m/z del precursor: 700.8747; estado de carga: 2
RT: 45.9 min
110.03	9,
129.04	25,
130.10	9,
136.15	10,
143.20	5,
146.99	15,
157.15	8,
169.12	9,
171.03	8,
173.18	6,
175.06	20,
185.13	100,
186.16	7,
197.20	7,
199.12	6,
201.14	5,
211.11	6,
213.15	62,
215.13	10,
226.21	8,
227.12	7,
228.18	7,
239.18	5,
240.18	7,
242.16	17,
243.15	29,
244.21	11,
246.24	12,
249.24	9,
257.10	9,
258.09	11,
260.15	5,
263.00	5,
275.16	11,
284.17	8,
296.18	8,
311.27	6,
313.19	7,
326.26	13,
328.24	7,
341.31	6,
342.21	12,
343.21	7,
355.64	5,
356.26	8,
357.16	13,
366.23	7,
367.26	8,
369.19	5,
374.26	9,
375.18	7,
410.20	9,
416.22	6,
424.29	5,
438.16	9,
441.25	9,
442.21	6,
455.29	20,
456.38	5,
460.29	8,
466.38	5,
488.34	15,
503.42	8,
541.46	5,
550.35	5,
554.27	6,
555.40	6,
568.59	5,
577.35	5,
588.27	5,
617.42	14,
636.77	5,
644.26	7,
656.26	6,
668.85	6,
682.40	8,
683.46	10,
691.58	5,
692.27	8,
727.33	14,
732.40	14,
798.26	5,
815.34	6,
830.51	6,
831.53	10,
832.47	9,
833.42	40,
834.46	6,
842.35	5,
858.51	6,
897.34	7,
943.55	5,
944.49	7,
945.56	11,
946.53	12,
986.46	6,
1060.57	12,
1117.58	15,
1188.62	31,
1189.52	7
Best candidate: VIAGNLTDNEVQK - 0.99
Molecular formula: C59H101N17O22 | Bonds covered: 10 of 12 | Residues the ladder does not order: V1-I2, Q12-K13
Assigned peaks: 129.04 [y1-H2O], 185.13 [a2], 213.15 [b2], 257.10 [y2-H2O], 258.09 [y2-NH3], 275.16 [y2], 284.17 [b3], 313.19 [a4], 341.31 [b4], 356.26 [y3-H2O], 374.26 [y3], 455.29 [b5], 456.38 [b5 13C], 503.42 [y4], 550.35 [b6-H2O], 617.42 [y5], 732.40 [y6], 815.34 [y7-H2O], 833.42 [y7], 834.46 [y7 13C], 946.53 [y8], 1060.57 [y9], 1117.58 [y10], 1188.62 [y11], 1189.52 [y11 13C]

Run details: Species of origin: Salmonella phage SPN3US. Experimental condition: material: cells; medium: M9CA medium with glucose. For digestion, trypsin was used. Data were collected on Orbitrap Fusion Lumos. The fragment scans are low resolution (about ±0.5 m/z).